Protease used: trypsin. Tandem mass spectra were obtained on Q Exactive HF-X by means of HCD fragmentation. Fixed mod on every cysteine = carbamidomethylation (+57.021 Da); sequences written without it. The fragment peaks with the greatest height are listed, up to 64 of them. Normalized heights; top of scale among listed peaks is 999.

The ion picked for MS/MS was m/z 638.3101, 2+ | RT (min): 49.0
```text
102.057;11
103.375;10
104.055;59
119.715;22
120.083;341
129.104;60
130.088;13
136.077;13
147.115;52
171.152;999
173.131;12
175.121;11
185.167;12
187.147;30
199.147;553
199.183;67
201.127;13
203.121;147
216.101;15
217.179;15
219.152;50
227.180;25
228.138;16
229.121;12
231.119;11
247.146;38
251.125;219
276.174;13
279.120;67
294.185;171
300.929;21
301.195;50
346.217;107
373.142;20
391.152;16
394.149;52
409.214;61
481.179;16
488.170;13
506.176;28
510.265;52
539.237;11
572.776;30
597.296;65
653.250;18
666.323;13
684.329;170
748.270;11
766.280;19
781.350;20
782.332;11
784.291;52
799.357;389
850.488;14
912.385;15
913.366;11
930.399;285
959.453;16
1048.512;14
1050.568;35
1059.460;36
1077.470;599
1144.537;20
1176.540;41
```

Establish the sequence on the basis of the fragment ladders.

The precursor sits at m/z 638.3101 with charge 2+, so the neutral mass is 1274.606 Da.

Take water plus a proton (19.018) as the start and read the y series from the C-terminus:
y1 147.115: +128.097 = K
y2 294.185: +147.070 = F
y3 409.214: +115.029 = D
y4 510.265: +101.051 = T
y5 597.296: +87.031 = S
y6 684.329: +87.033 = S
y7 799.357: +115.028 = D
y8 930.399: +131.042 = M
y9 1077.470: +147.071 = F
y10 1176.540: +99.070 = V
Step from the last y ion to MH+: 99.07 = V

b series from the N-terminal end, starting value H+ (1.007):
b2 199.147: +198.140 = a gap consistent with V + V
b3 346.217: +147.070 = F

The spectrum is assigned to VVFMDSSTDFK, calculated mass 1274.585 Da.

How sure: near certain, 99%
Matched peaks: 104.055: imm(M), 120.083: imm(F), 129.104: y1-H2O, 130.088: y1-NH3, 147.115: y1, 171.152: a2, 199.147: b2, 219.152: int VF-CO, 247.146: int VF, 251.125: int FM-CO, 276.174: y2-H2O, 279.120: int FM, 294.185: y2, 346.217: b3, 391.152: int DSST, 394.149: int FMD, 409.214: y3, 481.179: int FMDS, 510.265: y4, 539.237: y9^2, 597.296: y5, 666.323: y6-H2O, 684.329: y6, 781.350: y7-H2O, 782.332: y7-NH3, 799.357: y7, 912.385: y8-H2O, 913.366: y8-NH3, 930.399: y8, 1059.460: y9-H2O, 1077.470: y9, 1176.540: y10